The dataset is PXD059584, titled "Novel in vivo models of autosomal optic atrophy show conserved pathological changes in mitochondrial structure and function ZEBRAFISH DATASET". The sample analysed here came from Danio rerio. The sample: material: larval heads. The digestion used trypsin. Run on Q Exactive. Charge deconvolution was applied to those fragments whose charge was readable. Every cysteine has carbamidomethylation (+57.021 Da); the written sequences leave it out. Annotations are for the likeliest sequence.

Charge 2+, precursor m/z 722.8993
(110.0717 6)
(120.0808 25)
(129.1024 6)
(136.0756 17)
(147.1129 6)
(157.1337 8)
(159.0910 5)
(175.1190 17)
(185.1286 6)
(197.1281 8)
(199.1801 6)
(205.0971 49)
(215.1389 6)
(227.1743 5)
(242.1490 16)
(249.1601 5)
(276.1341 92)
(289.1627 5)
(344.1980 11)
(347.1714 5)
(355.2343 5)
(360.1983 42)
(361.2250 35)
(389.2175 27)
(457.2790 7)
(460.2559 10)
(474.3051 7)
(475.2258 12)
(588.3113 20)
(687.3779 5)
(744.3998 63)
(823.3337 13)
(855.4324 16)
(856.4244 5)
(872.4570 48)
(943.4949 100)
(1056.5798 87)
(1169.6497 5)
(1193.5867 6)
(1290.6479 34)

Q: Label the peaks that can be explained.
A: 175.1190 y(1), 289.1627 y(3), 360.1983 y(4), 475.2258 y(5), 588.3113 y(6), 687.3779 y(7), 744.3998 y(8), 872.4570 y(9), 943.4949 y(10), 1056.5798 y(11), 205.0971 b(2), 276.1341 b(3), 389.2175 b(4), 855.4324 y(9)-NH3, 361.2250 a(4), 157.1337 AI-CO internal, 185.1286 AI internal, 199.1801 IL-CO internal, 227.1743 IL internal, 242.1490 GAI internal, 355.2343 GAIL internal, 120.0808 Imm-F

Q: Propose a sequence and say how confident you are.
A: FGAILAQGVLDAGGR (very strong)